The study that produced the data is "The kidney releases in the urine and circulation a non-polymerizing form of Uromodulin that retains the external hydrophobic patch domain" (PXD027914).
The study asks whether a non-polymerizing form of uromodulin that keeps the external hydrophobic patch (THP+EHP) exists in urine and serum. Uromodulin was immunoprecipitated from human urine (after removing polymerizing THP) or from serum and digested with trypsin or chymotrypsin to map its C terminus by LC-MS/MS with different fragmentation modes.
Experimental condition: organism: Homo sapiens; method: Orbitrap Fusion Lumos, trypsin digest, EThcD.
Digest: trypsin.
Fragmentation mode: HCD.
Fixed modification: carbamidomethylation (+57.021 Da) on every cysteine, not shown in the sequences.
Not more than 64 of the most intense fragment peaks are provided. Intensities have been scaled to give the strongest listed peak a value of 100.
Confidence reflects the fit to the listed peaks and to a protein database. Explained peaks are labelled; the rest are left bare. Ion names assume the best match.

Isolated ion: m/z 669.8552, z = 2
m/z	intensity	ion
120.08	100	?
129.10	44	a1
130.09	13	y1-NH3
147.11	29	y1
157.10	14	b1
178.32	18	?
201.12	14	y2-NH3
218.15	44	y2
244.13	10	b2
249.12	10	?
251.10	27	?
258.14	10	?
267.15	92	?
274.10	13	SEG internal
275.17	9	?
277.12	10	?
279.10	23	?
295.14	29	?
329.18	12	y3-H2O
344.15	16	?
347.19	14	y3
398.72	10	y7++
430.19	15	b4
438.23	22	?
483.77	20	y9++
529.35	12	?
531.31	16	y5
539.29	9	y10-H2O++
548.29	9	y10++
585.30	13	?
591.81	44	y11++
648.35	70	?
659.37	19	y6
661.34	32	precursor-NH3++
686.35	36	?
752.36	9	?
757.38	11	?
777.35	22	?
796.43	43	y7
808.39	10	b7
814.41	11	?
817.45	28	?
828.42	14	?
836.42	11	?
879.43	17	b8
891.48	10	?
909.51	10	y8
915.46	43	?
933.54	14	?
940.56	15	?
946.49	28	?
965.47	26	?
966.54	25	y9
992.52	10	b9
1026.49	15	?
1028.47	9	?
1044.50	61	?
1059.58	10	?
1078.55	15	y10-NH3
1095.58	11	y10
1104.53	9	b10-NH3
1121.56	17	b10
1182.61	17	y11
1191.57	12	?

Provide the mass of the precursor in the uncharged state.
Taking the proton mass 1.00728 off the m/z and then multiplying by 2 gives 1337.696 Da.

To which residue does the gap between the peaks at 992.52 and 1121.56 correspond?
Gap 129.04: glutamate (E), residue mass 129.04.

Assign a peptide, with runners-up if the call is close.
[+43.0058]-LSEGLHQAIEAK, very likely

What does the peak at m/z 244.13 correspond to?
m/z 244.13 = b2; the first 2 residues (LS), charge 1+.

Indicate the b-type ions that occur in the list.
b1, b2, b4, b7, b8, b9 and b10.